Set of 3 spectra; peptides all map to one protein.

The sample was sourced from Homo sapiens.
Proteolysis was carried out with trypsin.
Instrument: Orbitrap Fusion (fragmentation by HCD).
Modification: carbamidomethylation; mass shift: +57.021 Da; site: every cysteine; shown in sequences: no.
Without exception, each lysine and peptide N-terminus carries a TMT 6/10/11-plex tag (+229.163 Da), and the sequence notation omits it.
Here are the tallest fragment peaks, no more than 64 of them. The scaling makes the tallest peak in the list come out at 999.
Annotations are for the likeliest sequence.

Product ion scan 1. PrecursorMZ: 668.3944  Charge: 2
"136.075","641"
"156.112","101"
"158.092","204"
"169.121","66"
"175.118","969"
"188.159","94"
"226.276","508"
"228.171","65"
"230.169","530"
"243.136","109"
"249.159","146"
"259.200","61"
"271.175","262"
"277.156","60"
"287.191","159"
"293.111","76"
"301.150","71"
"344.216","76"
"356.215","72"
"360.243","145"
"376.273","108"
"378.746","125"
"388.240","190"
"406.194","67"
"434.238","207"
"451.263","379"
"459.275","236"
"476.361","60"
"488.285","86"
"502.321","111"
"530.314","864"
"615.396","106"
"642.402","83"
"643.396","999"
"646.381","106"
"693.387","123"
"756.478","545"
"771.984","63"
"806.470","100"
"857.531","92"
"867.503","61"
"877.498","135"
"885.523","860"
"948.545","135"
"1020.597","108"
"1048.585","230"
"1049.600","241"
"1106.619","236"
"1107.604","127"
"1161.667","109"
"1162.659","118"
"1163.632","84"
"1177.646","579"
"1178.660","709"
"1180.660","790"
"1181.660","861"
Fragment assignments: 175.118 [y1], 451.263 [y3], 693.387 [y5], 806.470 [y6], 877.498 [y7], 948.545 [y8], 1049.600 [y9], 287.191 [b1], 388.240 [b2], 459.275 [b3], 530.314 [b4], 643.396 [b5], 756.478 [b6], 885.523 [b7], 1048.585 [b8], 1161.667 [b9], 158.092 [y1-NH3], 271.175 [y2-NH3], 434.238 [y3-NH3], 867.503 [b7-H2O], 259.200 [a1], 360.243 [a2], 502.321 [a4], 857.531 [a7], 243.136 [LE internal], 249.159 [YL-CO internal], 277.156 [YL internal], 293.111 [EY internal], 356.215 [ILE internal], 406.194 [LEY internal], 136.075 [immonium Y], 230.169 [intact tag]
Top hit: GTAAILEYLR
Est. probability: 99%

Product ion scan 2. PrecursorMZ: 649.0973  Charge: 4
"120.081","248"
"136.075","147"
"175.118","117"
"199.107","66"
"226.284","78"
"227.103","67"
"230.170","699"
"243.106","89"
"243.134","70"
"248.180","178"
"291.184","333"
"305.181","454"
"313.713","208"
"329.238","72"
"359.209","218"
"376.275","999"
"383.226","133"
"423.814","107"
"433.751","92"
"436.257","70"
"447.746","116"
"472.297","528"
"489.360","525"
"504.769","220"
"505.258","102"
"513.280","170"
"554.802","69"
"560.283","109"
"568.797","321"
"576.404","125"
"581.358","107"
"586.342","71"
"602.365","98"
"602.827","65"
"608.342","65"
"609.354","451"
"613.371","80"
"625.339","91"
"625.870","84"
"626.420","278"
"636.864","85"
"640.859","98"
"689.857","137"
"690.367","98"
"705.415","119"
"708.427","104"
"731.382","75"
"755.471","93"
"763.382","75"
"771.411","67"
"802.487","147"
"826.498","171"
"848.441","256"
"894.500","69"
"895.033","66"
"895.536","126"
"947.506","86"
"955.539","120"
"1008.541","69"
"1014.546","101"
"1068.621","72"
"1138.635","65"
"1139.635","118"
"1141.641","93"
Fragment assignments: 376.275 [y1], 489.360 [y2], 626.420 [y3], 313.713 [y3++], 755.471 [y4], 826.498 [y5], 955.539 [y6], 1068.621 [y7], 608.342 [y8++], 359.209 [b1], 472.297 [b2], 609.354 [b3], 305.181 [b3++], 708.427 [b4], 383.226 [b5++], 894.500 [b6], 447.746 [b6++], 1008.541 [b7], 504.769 [b7++], 568.797 [b8++], 625.339 [b9++], 689.857 [b10++], 763.382 [b11++], 560.283 [b8-NH3++], 581.358 [a3], 243.106 [NQ internal], 243.134 [IE internal], 230.170 [intact tag]
Top hit: ELHVGENQIEM[Oxidation]LEAEHLK
Est. probability: 99%

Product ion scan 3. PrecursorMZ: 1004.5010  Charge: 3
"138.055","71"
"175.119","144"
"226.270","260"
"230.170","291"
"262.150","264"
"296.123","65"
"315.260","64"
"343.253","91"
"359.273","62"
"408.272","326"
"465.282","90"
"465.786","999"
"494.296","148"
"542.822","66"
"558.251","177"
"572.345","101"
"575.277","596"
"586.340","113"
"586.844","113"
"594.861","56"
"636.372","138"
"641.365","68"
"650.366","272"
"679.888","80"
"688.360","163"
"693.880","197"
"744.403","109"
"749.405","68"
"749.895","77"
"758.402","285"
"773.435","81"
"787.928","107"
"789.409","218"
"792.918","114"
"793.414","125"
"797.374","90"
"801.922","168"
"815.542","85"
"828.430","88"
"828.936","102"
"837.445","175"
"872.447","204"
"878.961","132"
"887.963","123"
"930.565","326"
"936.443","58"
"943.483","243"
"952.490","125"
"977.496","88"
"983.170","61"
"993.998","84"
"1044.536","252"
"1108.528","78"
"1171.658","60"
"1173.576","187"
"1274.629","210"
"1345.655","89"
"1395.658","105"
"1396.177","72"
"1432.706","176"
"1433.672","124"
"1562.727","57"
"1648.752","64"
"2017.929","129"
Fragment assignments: 175.119 [y1], 262.150 [y2], 575.277 [y5], 688.360 [y6], 789.409 [y7], 936.443 [y8], 1108.528 [y10], 343.253 [b1], 815.542 [b3], 408.272 [b3++], 930.565 [b4], 465.786 [b4++], 494.296 [b5++], 542.822 [b6++], 586.340 [b7++], 650.366 [b8++], 693.880 [b9++], 758.402 [b10++], 801.922 [b11++], 837.445 [b12++], 887.963 [b13++], 952.490 [b14++], 558.251 [y5-NH3], 872.447 [y8-CH4SO], 1044.536 [y10-CH4SO], 1173.576 [y11-CH4SO], 1345.655 [y13-CH4SO], 1648.752 [y16-CH4SO], 2017.929 [y20-CH4SO], 641.365 [b8-H2O++], 749.405 [b10-H2O++], 749.895 [b10-NH3++], 792.918 [b11-H2O++], 793.414 [b11-NH3++], 828.430 [b12-H2O++], 878.961 [b13-H2O++], 943.483 [b14-H2O++], 993.998 [b15-H2O++], 315.260 [a1], 983.170 [precursor-CH4SO+++], 230.170 [intact tag], 586.844 [b7++ isotope], 828.936 [b12-H2O++ isotope]
Top hit: IKDDGPSQSESATETAM[Oxidation]TLPSESR
Est. probability: 99%

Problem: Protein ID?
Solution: Leucine-rich repeat-containing protein 40 (LRRC40, Q9H9A6).

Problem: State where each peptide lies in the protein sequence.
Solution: ELHVGENQIEMLEAEHLK (269-286), IKDDGPSQSESATETAMTLPSESR (369-392), GTAAILEYLR (588-597).

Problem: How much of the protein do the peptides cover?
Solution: Out of 602 residues, 52; that is 9%.